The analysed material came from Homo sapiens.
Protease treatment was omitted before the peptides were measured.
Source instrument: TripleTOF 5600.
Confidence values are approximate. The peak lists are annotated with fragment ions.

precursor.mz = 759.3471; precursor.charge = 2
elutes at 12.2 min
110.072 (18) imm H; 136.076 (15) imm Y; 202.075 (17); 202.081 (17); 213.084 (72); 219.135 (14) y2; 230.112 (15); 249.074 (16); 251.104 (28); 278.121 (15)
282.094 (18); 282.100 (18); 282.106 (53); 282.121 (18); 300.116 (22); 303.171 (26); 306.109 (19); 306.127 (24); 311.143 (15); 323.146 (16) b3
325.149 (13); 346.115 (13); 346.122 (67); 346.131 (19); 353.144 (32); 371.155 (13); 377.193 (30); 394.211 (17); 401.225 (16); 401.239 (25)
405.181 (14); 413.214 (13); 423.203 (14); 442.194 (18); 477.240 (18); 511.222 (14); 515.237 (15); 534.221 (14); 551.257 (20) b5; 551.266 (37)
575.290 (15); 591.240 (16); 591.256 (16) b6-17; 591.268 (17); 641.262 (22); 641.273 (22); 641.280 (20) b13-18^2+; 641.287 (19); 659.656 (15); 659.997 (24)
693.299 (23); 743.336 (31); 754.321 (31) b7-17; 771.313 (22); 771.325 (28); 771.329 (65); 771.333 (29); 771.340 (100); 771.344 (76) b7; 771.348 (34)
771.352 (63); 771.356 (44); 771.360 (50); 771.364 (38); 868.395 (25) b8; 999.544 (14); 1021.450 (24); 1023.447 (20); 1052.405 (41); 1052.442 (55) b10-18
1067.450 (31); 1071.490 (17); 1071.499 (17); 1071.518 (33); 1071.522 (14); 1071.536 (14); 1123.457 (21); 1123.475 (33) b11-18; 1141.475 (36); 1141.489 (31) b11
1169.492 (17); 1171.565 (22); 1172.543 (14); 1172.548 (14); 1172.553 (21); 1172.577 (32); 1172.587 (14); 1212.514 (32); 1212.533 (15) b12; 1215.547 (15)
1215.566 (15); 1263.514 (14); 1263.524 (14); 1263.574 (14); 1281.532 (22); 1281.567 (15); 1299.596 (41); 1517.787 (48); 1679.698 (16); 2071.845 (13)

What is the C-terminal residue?
That is serine (S).

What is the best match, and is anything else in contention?
QGHVEGYPDSAASLS 99%

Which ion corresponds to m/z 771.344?
m/z 771.344 represents b7, namely the first 7 residues (QGHVEGY), charge 1+.